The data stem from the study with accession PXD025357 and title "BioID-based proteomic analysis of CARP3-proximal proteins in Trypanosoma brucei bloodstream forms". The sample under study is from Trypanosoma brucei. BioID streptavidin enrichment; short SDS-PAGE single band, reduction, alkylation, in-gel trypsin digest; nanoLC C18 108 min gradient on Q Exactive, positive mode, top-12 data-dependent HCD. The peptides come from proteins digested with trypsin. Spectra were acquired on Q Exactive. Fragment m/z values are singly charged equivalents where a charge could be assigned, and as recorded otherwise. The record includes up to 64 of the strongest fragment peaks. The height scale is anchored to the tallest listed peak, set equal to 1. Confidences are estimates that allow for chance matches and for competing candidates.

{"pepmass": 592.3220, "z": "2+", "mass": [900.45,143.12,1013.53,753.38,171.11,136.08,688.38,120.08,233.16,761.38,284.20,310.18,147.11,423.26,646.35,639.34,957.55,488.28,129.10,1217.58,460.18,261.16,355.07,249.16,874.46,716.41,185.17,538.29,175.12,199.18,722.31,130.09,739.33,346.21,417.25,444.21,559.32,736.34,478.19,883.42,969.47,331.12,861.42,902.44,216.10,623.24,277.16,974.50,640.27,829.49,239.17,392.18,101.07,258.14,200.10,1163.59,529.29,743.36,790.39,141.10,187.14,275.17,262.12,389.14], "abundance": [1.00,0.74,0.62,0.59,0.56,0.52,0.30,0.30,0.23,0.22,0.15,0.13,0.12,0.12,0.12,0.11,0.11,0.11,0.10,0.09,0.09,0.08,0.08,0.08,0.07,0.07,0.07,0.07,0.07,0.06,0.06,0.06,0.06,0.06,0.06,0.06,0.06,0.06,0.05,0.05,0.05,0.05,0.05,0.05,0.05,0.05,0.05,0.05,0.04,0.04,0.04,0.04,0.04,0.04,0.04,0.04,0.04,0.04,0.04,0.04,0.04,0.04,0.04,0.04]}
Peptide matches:
1. AVIFNTDLYK	0.99
Mods: none | Molecular formula: C56H86N12O16 | Calculated mass: 1182.6285 Da | Mass error: +0.8 ppm | Matched intensity: 75% | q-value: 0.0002 | From protein: CAAX prenyl protease (Tb09.211.0680, Q38E89) | Organism: Trypanosoma brucei
Labelled peaks: 120.08 = imm. F | 129.10 = y1-18 | 130.09 = y1-17 | 136.08 = imm. Y | 143.12 = a2 | 147.11 = y1 | 171.11 = b2 | 216.10 = internal NT | 233.16 = internal IF-28 | 249.16 = internal LY-28 | 261.16 = internal IF | 262.12 = internal FN | 277.16 = internal LY | 284.20 = b3 | 310.18 = y2 | 331.12 = internal NTD | 392.18 = internal DLY | 423.26 = y3 | 444.21 = internal NTDL | 478.19 = internal FNTD | 538.29 = y4 | 639.34 = y5 | 646.35 = b6 | 736.34 = y6-17 | 753.38 = y6 | 761.38 = b7 | 874.46 = b8 | 883.42 = y7-17 | 900.45 = y7 | 1013.53 = y8